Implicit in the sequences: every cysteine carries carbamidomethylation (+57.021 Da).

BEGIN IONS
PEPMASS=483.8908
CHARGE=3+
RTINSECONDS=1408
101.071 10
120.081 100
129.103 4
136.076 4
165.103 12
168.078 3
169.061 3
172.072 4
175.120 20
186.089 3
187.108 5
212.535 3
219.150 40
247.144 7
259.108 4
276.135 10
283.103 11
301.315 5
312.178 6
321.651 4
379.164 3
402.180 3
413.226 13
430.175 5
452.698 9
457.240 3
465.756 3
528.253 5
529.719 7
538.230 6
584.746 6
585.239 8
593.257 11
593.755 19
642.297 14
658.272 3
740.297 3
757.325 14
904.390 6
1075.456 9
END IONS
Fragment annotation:
- y1, 175.120
- y2, 312.178
- y3, 413.226
- y4, 528.253
- y5, 642.297
- y5²⁺, 321.651
- y6, 757.325
- y6²⁺, 379.164
- y7, 904.390
- y7²⁺, 452.698
- y9, 1075.456
- y9²⁺, 538.230
- b2, 247.144
- y6-NH3, 740.297
- y9-NH3²⁺, 529.719
- y10-H2O²⁺, 593.257
- y10-NH3²⁺, 593.755
- a2, 219.150
- internal GN, 172.072
- internal QG, 186.089
- internal FQ, 276.135
- Imm-Q, 101.071
- Imm-F, 120.081
Possible peptides:
#1 VFQGNFDNDTHR, very strong
Elemental formula: C62H88N20O21 | Error: +5.0 ppm

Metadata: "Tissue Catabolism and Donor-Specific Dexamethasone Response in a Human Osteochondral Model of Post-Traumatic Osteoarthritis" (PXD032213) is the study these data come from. Biological source: Homo sapiens. The sample: material: articular cartilage; clinical group: normal (Collins grade 0-1); treatment: no treatment; time: 21 days culture; medium: low-glucose phenol red-free DMEM. The digesting enzyme was trypsin. These are HCD spectra acquired on Q Exactive HF-X.